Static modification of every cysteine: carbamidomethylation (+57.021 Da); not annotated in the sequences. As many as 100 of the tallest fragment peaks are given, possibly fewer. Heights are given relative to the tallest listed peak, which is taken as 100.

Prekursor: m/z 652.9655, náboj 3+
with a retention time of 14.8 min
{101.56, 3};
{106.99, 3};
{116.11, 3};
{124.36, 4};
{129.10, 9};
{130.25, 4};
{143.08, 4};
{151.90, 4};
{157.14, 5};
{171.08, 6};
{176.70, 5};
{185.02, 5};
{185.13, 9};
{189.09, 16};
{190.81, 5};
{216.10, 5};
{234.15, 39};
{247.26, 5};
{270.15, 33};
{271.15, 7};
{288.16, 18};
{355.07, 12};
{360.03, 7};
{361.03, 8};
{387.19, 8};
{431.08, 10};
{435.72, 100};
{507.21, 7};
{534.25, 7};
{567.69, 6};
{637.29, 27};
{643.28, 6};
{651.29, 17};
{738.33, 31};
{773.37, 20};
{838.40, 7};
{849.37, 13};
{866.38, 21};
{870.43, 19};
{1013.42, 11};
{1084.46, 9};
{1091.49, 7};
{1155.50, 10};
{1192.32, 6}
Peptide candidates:
1. STVLTNGEAAM(ox)QSSNSESK (0.99)
PTMs: oxidation on M11
Backbone bonds with an ion: 9 of 18
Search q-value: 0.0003
Organism: Homo sapiens
Neutral mass: 1955.875 Da
Order not shown by the fragments: S1-T2, L4-E8, S14-E17, S18-K19
Matched peaks: 234.15 y2, 651.29 y6, 738.33 y7, 866.38 y8, 1013.42 y9, 1084.46 y10, 1155.50 y11, 189.09 b2, 288.16 b3, 129.10 y1-H2O, 1091.49 y11-CH4SO, 171.08 b2-H2O, 270.15 b3-H2O, 143.08 AA internal, 216.10 TN internal

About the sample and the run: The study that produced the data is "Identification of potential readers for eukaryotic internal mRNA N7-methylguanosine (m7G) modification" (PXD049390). The sample comes from Homo sapiens. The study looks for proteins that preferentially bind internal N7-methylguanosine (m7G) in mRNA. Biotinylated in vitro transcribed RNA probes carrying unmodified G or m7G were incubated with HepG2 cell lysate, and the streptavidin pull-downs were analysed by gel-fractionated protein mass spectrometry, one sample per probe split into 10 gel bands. Sample details: strain: HepG2; material: cell lysate; extract: biotinylated RNA probe streptavidin pull-down; fraction: gel band 04. Digestion enzyme: trypsin. Tandem mass spectra were obtained on Orbitrap Fusion Lumos.